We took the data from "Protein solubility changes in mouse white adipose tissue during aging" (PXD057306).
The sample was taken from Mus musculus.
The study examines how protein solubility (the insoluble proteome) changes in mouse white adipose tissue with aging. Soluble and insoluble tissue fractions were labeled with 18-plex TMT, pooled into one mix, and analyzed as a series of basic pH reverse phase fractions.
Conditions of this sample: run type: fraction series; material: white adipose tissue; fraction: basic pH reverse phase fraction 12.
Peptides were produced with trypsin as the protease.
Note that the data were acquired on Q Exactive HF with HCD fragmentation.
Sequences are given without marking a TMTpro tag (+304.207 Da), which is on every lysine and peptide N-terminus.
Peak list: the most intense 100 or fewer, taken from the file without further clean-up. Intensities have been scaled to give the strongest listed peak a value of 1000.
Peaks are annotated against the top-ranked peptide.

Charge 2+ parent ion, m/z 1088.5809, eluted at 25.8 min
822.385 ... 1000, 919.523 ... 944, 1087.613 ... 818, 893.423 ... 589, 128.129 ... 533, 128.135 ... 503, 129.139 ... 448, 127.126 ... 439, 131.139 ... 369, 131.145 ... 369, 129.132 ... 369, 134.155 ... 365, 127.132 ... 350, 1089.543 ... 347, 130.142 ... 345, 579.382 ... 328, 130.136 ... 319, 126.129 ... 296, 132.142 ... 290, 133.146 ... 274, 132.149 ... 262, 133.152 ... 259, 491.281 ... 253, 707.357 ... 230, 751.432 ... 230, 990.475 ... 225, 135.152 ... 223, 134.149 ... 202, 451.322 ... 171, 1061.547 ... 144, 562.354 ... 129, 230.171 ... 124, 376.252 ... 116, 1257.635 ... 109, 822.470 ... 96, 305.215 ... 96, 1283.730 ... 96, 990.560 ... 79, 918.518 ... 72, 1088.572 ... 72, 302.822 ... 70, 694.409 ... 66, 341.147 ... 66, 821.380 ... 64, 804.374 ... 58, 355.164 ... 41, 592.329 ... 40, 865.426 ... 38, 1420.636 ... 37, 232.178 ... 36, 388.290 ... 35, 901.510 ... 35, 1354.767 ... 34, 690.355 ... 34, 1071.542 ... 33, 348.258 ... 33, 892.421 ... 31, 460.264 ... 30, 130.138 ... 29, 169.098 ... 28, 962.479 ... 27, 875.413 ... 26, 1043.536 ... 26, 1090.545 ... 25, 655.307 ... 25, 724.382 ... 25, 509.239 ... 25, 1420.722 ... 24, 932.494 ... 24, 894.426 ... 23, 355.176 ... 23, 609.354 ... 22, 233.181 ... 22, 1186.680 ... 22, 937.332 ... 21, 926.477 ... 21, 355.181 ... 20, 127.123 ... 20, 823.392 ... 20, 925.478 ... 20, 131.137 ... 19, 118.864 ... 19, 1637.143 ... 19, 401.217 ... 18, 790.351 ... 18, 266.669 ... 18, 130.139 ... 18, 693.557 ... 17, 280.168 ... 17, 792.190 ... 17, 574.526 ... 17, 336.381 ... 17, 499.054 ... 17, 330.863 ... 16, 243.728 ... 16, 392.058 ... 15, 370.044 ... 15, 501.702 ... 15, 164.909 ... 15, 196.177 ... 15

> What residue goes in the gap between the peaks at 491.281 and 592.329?
Between the peaks lies a gap of 101.048, matching threonine (T), for which the residue mass is 101.048.

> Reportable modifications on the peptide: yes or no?
No modification to report.

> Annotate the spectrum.
451.32: y1, 579.38: y2, 694.41: y3, 751.43: y4, 822.47: y5, 919.52: y6, 990.56: y7, 1186.68: y9, 1283.73: y10, 1354.77: y11, 376.25: b1, 491.28: b2, 592.33: b3, 707.36: b4, 822.39: b5, 893.42: b6, 990.48: b7, 1257.64: b10, 562.35: y2-NH3, 901.51: y6-H2O, 804.37: b5-H2O, 875.41: b6-H2O, 1071.54: b8-H2O, 348.26: a1, 865.43: a6, 962.48: a7, 1088.57: p^2+, 169.10: int. AP, 341.15: int. PAGD, 509.24: int. PAPAGD, 305.22: tag ion, 126.13: reporter, 127.12: reporter, 127.13: reporter, 127.13: reporter, 128.13: reporter, 128.14: reporter, 129.13: reporter, 129.14: reporter, 130.14: reporter, 130.14: reporter, 130.14: reporter, 130.14: reporter, 131.14: reporter, 131.14: reporter, 131.15: reporter, 132.14: reporter, 132.15: reporter, 133.15: reporter, 133.15: reporter, 134.15: reporter, 134.16: reporter, 135.15: reporter, 823.39: b5 isotope, 894.43: b6 isotope

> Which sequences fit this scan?
1. ADTDDAPVPAPAGDQK, secure, 99%

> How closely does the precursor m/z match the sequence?
m/z calculated: 1088.5725. Resulting error: +7.7 ppm.

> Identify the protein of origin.
Nucleobindin-1 (Nucb1, Q02819), residues 420 to 435.

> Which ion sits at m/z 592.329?
Peak at m/z 592.329, assigned b3: the first 3 residues (ADT), charge 1+.

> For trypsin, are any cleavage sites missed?
None were missed.